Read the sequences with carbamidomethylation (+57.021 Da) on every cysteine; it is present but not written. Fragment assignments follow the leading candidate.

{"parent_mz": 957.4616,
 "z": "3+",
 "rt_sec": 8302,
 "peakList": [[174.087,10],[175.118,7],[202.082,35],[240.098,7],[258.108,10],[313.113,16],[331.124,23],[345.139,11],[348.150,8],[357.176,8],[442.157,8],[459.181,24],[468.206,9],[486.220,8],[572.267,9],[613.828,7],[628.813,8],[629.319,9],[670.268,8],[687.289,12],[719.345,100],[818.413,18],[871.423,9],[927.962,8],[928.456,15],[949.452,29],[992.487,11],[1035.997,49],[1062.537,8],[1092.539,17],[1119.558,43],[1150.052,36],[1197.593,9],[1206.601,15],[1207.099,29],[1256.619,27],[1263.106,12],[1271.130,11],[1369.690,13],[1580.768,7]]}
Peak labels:
ion	m/z
a2	174.087
y1	175.118
b2	202.082
EQ-H2O internal	240.098
EQ internal	258.108
b3-H2O	313.113
b3	331.124
SEQ internal	345.139
QLD internal	357.176
b4-NH3	442.157
b4	459.181
EQLD internal	486.220
b5	572.267
y12++	628.813
y12++ M+1	629.319
b6-NH3	670.268
b6	687.289
y7	719.345
y8	818.413
y16++	871.423
y17++	927.962
y17++ M+1	928.456
y9	949.452
y18++	992.487
y19++	1035.997
y10	1062.537
y20++	1092.539
y11	1119.558
y21++	1150.052
y22-H2O++	1197.593
y22++	1206.601
y22++ M+1	1207.099
y12	1256.619
y13	1369.690
Peptide: NSEQLDISELQEDIHGIMVPGGFGER
Probability correct: 99%
Modified residues: none; Precursor mass error: +2.7 ppm; Matched intensity: 92%; From protein: CTP synthase (pyrG, O67353); Location: 328-353; Protein's organism: Aquifex aeolicus; Observed mass: 2869.363 Da; Order taken from the database: N1-S2, Q11-D13, P20-E25

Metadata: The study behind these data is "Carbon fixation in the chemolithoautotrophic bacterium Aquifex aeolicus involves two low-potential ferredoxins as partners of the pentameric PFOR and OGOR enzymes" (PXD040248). This one is from Aquifex aeolicus. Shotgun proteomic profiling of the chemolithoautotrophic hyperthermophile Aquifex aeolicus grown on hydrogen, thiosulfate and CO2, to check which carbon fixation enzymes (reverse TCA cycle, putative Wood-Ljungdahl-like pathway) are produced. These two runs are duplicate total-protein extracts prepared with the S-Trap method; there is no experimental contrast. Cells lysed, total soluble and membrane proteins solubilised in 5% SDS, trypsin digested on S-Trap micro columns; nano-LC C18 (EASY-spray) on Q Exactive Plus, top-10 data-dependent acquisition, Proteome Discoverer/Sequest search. Conditions of this sample: strain: VF5; material: cells; medium: SME mineral medium with H2/CO2 and thiosulfate; time: late exponential phase; extract: soluble fraction. The digestion used trypsin. The fragmentation method was HCD.